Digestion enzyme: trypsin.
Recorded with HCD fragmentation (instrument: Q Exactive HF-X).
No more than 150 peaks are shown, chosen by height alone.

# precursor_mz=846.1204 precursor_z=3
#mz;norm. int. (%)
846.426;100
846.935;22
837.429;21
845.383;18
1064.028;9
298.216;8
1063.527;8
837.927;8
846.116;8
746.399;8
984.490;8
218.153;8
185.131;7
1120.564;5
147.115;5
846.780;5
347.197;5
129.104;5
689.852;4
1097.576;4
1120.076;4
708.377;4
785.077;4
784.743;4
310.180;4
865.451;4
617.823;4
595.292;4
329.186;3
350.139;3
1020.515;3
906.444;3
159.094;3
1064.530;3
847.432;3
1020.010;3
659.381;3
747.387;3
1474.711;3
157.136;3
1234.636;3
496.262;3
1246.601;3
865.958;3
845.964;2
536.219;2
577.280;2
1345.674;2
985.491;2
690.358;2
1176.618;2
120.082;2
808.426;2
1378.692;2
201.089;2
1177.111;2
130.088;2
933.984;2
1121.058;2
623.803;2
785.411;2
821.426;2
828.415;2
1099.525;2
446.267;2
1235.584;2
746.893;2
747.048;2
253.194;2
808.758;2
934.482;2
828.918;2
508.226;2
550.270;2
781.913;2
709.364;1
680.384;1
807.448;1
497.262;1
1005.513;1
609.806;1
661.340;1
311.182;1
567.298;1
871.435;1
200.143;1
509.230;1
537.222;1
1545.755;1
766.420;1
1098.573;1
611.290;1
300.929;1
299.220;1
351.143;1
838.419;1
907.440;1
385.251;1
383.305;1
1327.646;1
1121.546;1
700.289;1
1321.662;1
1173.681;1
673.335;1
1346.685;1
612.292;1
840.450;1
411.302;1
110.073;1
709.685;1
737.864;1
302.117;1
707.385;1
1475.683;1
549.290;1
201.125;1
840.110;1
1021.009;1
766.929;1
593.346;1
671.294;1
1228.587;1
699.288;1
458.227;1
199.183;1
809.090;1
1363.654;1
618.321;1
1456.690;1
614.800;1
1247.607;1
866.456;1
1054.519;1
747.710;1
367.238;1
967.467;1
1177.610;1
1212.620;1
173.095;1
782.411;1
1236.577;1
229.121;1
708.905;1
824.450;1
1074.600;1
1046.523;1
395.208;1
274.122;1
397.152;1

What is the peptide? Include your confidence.
LALLSGDHPGIVKDDVC[Carbamidomethyl]SPGGSTIK - 0.99

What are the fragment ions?
| m/z | ion |
|---|---|
| 110.073 | Imm-H |
| 129.104 | y1-H2O |
| 130.088 | y1-NH3 |
| 147.115 | y1 |
| 157.136 | a2 |
| 185.131 | b2 |
| 298.216 | b3 |
| 299.220 | b3 isotope |
| 367.238 | int. PGIV |
| 383.305 | a4 |
| 385.251 | int. ALLS |
| 397.152 | int. SGDH |
| 411.302 | b4 |
| 659.381 | y7 |
| 673.335 | y13-H2O++ |
| 708.905 | b14++ |
| 747.048 | y22+++ |
| 747.387 | y22+++ isotope |
| 766.420 | b15++ |
| 766.929 | b15++ isotope |
| 784.743 | y23+++ |
| 785.077 | y23+++ isotope |
| 785.411 | y23+++ 2nd isotope |
| 807.448 | b8 |
| 808.426 | y24+++ |
| 808.758 | y24+++ isotope |
| 809.090 | y24+++ 2nd isotope |
| 840.110 | precursor-H2O+++ |
| 840.450 | precursor-H2O+++ isotope |
| 846.116 | precursor+++ |
| 865.451 | y17++ |
| 865.958 | y17++ isotope |
| 866.456 | y17++ 2nd isotope |
| 906.444 | y9 |
| 907.440 | y9 isotope |
| 933.984 | y18++ |
| 934.482 | y18++ isotope |
| 1005.513 | y10 |
| 1020.010 | y20++ |
| 1020.515 | y20++ isotope |
| 1021.009 | y20++ 2nd isotope |
| 1054.519 | y21-H2O++ |
| 1063.527 | y21++ |
| 1064.028 | y21++ isotope |
| 1064.530 | y21++ 2nd isotope |
| 1074.600 | b11 |
| 1120.076 | y22++ |
| 1173.681 | b12 |
| 1176.618 | y23++ |
| 1177.111 | y23++ isotope |
| 1177.610 | y23++ 2nd isotope |
| 1235.584 | y12 |
Likely interfering peptide: EALGSHIYNNFVEAK (2+, m/z 846.44): b2 201.089, y2 218.153, y3 347.197, y4 446.267, b5 458.227, b6 595.292, y6 707.385, b7 708.377, y7 821.426, y8 984.490, b9 985.491, y9 1097.576, b10 1099.525, y10 1234.636, b11 1246.601, y11 1321.662, b12 1345.674, y12 1378.692, b13 1474.711, b14 1545.755